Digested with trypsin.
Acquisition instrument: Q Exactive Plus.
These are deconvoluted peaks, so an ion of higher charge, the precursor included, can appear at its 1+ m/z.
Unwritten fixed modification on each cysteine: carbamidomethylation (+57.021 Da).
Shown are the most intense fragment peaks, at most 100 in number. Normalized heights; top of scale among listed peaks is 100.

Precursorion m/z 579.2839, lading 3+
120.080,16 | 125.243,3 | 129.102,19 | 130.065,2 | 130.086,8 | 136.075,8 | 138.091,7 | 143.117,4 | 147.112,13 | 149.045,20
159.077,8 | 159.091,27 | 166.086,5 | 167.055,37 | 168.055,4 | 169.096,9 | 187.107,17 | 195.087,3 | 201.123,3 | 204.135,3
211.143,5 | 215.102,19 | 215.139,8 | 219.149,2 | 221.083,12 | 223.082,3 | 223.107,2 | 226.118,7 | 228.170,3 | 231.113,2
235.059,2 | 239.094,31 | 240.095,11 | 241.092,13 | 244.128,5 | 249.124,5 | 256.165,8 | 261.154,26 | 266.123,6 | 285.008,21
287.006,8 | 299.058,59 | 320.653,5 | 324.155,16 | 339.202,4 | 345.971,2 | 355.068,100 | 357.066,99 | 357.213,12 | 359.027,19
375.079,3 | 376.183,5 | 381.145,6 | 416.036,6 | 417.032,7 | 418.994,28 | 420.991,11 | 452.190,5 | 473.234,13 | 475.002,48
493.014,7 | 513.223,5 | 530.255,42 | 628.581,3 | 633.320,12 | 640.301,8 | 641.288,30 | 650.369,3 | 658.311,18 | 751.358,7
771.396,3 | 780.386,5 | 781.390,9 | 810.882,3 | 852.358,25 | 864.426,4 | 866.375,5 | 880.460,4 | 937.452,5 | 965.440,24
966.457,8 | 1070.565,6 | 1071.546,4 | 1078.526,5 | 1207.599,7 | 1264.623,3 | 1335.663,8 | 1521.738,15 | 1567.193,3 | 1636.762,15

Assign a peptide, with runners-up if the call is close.
VDWAGHADLIQGPDNK, probability 0.99

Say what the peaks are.
129.102 (y1-H2O); 130.086 (y1-NH3); 147.112 (y1); 159.091 (imm W); 187.107 (a2); 215.102 (b2); 244.128 (y2-NH3); 261.154 (y2); 266.123 (internal AGH); 320.653 (y6-H2O 2+); 376.183 (y3); 473.234 (y4); 513.223 (y5-NH3); 530.255 (y5); 640.301 (y6-H2O); 641.288 (y6-NH3); 658.311 (y6); 771.396 (y7); 852.358 (b8); 937.452 (a9); 965.440 (b9); 1078.526 (b10); 1207.599 (y11); 1264.623 (y12); 1335.663 (y13); 1521.738 (y14); 1636.762 (y15)